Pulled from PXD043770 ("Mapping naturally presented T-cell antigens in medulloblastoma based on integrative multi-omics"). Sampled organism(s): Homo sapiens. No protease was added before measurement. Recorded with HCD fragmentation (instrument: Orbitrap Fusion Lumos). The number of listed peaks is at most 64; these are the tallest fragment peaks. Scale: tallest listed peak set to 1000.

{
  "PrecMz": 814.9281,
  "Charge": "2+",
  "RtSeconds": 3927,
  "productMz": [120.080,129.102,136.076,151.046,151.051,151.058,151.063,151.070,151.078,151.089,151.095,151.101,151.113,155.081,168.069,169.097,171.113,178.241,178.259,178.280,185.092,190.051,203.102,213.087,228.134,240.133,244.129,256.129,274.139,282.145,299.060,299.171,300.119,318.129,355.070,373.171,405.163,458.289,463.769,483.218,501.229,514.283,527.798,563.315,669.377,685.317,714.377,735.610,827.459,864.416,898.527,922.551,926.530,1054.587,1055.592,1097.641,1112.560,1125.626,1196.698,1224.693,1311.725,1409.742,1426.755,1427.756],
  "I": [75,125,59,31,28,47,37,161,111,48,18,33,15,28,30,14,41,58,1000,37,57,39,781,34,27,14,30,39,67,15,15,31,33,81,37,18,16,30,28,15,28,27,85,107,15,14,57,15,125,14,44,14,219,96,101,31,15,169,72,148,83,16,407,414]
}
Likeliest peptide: VERLSELVQAVSDPS (0.99)
Elemental formula: C69H117N19O26
Theoretical neutral mass: 1627.8417 Da
Mass error: -0.0 ppm
Explained intensity: 57%
Bond coverage: 8 of 14
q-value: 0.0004
Protein: Tripeptidyl-peptidase 1 (TPP1, O14773)
Observed mass: 1627.842 Da
Order taken from the database: V1-E6, P14-S15
Peak assignments: y2 = 203.102, b13 isotope = 1427.756, b13 = 1426.755, b8 = 926.530, b10 = 1125.626, b11 = 1224.693, b7 = 827.459, b10++ = 563.315, b9 isotope = 1055.592, b9 = 1054.587, b9++ = 527.798, b12 = 1311.725, y3 = 318.129, a11 = 1196.698, b6 = 714.377, y2-H2O = 185.092, internal-AV = 171.113, internal-DP = 213.087, y3-H2O = 300.119, internal-VQA = 299.171, b8++ = 463.769, internal-VQ = 228.134, internal-AVSD = 373.171, y4 = 405.163, y7-H2O = 685.317